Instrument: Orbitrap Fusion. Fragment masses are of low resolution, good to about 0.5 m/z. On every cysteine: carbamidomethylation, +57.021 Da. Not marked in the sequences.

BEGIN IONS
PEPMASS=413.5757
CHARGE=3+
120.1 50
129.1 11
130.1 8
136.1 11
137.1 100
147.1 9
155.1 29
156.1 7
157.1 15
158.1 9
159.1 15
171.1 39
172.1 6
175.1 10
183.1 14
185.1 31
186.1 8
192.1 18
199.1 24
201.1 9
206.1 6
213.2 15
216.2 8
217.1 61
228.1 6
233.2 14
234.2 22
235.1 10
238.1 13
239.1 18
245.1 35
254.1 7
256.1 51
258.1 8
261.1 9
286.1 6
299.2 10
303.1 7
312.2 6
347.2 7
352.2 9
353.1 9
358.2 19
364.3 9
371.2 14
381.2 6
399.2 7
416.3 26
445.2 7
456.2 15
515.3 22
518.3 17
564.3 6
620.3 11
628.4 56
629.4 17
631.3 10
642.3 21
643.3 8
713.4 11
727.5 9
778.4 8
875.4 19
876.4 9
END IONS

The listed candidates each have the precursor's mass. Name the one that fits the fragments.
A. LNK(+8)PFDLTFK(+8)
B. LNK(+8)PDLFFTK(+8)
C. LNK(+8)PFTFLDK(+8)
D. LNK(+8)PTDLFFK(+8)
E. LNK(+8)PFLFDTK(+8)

Best fit: E
Matching b and y ions: 7 for A, 8 for B, 9 for C, 6 for D and 12 for E.

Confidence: high, 99%
Ion assignments:
y1 155.1
y2 256.1
y3 371.2
y4 518.3
y5 631.3
y6 778.4
y7 875.4
b2 228.1
b3 364.3
y1-H2O 137.1
y2-H2O 238.1
y2-NH3 239.1
b3-NH3 347.2
imm. F 120.1
y7 13C 876.4